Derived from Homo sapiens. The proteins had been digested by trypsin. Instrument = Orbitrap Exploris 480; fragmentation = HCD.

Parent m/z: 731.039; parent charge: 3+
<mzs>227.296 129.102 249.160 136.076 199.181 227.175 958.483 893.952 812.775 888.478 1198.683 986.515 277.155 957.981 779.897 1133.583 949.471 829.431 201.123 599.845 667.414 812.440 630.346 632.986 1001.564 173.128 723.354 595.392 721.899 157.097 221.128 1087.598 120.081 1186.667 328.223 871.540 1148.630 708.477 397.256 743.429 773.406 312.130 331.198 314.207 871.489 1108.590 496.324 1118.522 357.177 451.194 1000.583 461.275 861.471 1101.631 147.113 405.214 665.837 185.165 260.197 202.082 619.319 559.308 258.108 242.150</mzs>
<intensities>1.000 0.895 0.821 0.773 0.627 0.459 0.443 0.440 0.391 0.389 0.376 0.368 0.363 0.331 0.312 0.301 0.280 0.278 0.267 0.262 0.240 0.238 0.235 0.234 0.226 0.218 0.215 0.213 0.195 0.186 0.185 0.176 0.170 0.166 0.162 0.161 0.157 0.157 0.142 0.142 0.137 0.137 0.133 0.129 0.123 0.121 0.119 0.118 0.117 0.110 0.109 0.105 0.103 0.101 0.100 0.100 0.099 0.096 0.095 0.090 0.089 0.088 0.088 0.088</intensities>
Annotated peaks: 147.113 = y1, 773.406 = y6, 1118.522 = y9, 665.837 = y11 2+, 723.354 = y12 2+, 779.897 = y13 2+, 829.431 = y14 2+, 893.952 = y15 2+, 957.981 = y16 2+, 277.155 = b2, 405.214 = b3, 958.483 = b16 2+, 129.102 = y1-H2O, 949.471 = b16-H2O 2+, 249.160 = a2, 357.177 = int(QEV), 120.081 = immonium F, 136.076 = immonium Y
Call: YLQEVIDVLETDGHFREK
Assignment confidence: 99%
PTMs: none
Chemical formula: C98H151N25O32
Intensity explained: 38%
Backbone bonds with an ion: 10 of 17
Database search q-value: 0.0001
Protein match: Nucleobindin-1 (NUCB1, Q02818)
Protein positions: 54-71
Residues whose order the peaks leave open: Y1-L2, V8-L9, E10-D12, G13-R16